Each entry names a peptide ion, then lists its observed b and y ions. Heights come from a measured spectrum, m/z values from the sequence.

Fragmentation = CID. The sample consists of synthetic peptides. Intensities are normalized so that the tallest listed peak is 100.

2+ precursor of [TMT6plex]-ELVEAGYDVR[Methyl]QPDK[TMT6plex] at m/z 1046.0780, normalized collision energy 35
BEGIN PEAKS
359.213  10% b1
376.276  24% y1
472.297  13% b2
571.365  17% b3
588.355  9% y3
660.859  1% y9(2+)
688.375  2% b10(2+)
696.378  11% y10(2+)
700.408  27% b4
716.414  4% y4
752.404  3% b11(2+)
760.899  3% y11(2+)
771.445  14% b5
810.433  3% y12(2+)
828.466  9% b6
858.444  64% b13(2+)
866.975  13% y13(2+)
886.531  6% y5
985.599  100% y6
991.530  7% b7
1100.626  5% y7
1106.557  91% b8
1205.625  5% b9
1263.689  3% y8
1320.711  12% y9
1375.742  4% b10
1391.748  12% y10
1503.800  7% b11
1520.791  6% y11
1619.859  4% y12
1715.880  29% b13
1732.943  3% y13
END PEAKS

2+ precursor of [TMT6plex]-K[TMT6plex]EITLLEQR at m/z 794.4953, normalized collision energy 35
BEGIN PEAKS
303.178  52% y2
432.220  5% y3
465.805  9% b4(2+)
522.347  26% b5(2+)
545.304  12% y4
578.889  28% b6(2+)
587.428  29% b1
643.410  49% b7(2+)
658.388  11% y5
707.440  61% b8(2+)
716.471  81% b2
759.436  17% y6
829.555  13% b3
872.520  34% y7
930.602  19% b4
1001.563  30% y8
1043.687  29% b5
1156.771  33% b6
1285.813  100% b7
1413.872  23% b8
END PEAKS

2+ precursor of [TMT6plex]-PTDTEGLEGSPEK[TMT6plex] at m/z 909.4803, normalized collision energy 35
BEGIN PEAKS
327.223  1% b1
376.276  31% y1
428.271  8% b2
505.318  3% y2
543.298  100% b3
602.371  59% y3
644.345  7% b4
689.403  11% y4
746.425  61% y5
773.388  28% b5
830.409  33% b6
875.467  38% y6
943.493  20% b7
988.551  3% y7
1045.573  37% y8
1072.536  41% b8
1129.557  6% b9
1174.615  5% y9
1216.589  33% b10
1275.663  85% y10
1390.690  2% y11
1442.685  22% b12
1491.738  1% y12
END PEAKS

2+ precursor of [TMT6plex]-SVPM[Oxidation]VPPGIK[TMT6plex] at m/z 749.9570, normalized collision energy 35
BEGIN PEAKS
317.202  15% b1
370.747  5% y5(2+)
376.276  9% y1
416.271  48% b2
489.360  3% y2
513.323  1% b3
542.325  5% y8(2+)
546.381  5% y3
591.860  2% y9(2+)
643.434  8% y4
660.359  11% b4
740.487  100% y5
759.427  18% b5
839.555  5% y6
856.480  2% b6
986.591  1% y7
1010.554  1% b8
1083.643  63% y8
1123.638  7% b9
1182.712  3% y9
END PEAKS

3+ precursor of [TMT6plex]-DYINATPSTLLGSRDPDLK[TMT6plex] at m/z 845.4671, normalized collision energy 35
BEGIN PEAKS
345.197  11% b1
376.276  9% y1
489.360  50% y2
508.260  11% b2
530.303  1% y7(2+)
558.814  2% y8(2+)
604.387  2% y3
615.356  2% y9(2+)
621.345  10% b3
671.898  2% y10(2+)
701.440  52% y4
735.387  10% b4
765.938  1% y12(2+)
806.425  12% b5
814.464  22% y13(2+)
816.466  6% y5
859.967  4% b14(2+)
864.988  6% y14(2+)
900.507  28% y15(2+)
907.472  17% b6
917.481  91% b15(2+)
957.528  21% y16(2+)
966.007  2% b16(2+)
1014.070  14% y17(2+)
1023.521  100% b17(2+)
1059.600  1% y7
1080.063  5% b18(2+)
1091.557  1% b8
1095.602  15% y18(2+)
1116.621  3% y8
1192.605  2% b9
1229.705  1% y9
1305.689  1% b10
1418.773  1% b11
1627.922  2% y13
END PEAKS

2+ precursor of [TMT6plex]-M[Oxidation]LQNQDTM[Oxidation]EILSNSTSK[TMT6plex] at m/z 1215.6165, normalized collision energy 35
BEGIN PEAKS
463.308  12% y2
564.355  12% y3
651.387  25% y4
765.430  38% y5
852.462  100% y6
860.450  12% b5
965.547  100% y7
975.477  88% b6
1078.631  38% y8
1352.602  12% b9
1354.708  12% y10
1455.756  62% y11
1465.686  25% b10
1570.783  12% y12
1578.771  25% b11
END PEAKS